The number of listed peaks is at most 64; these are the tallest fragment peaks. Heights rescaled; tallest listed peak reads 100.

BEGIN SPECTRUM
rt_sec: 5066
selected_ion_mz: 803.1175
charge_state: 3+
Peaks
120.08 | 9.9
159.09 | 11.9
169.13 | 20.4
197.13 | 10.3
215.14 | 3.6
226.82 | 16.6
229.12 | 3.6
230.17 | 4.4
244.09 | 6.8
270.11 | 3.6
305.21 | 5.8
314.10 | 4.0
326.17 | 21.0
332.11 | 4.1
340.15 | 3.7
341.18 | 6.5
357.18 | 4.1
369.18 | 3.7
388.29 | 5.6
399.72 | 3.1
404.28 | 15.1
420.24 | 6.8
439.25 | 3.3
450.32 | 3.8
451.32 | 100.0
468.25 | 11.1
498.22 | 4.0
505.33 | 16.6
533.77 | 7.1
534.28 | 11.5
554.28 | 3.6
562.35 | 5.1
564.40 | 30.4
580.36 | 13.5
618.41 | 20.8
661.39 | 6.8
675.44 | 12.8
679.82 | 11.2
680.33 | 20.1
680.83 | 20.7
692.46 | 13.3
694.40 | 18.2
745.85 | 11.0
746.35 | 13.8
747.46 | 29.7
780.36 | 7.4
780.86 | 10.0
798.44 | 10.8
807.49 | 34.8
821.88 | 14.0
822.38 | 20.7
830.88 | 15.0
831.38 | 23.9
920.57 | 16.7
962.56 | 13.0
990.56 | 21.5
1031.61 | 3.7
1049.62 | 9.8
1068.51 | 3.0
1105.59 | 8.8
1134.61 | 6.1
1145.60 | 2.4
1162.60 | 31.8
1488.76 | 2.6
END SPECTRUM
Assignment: [TMTpro]-VTIEGWN[Deamidated]GPVEIDQIK[TMTpro]
Est. probability: 99%
Modified residues: a TMTpro tag on the N-terminus, deamidation on N7 and a TMTpro tag on K16 | Monoisotopic mass: 2406.3292 Da | Precursor mass error: +0.6 ppm | Intensity explained: 59% | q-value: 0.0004 | Residues the ladder does not order: G5-W6, P9-V10
Assigned peaks: 159.09 [imm. W], 169.13 [int PV-CO], 197.13 [int PV], 215.14 [int TI], 229.12 [int VE], 244.09 [int DQ], 270.11 [int N[Deamidated]GP], 305.21 [intact tag], 326.17 [int PVE], 357.18 [int IDQ], 369.18 [int N[Deamidated]GPV], 404.28 [b1+], 439.25 [int PVEI], 451.32 [y1+], 505.33 [b2+], 554.28 [int PVEID], 564.40 [y2+], 618.41 [b3+], 675.44 [y3-NH3+], 692.46 [y3+], 747.46 [b4+], 807.49 [y4+], 920.57 [y5+], 962.56 [a6+], 990.56 [b6+], 1031.61 [y6-H2O+], 1049.62 [y6+], 1105.59 [b7+], 1134.61 [a8+], 1162.60 [b8+]

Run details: The proteins were cleaved with trypsin. Measured on Orbitrap Fusion Lumos.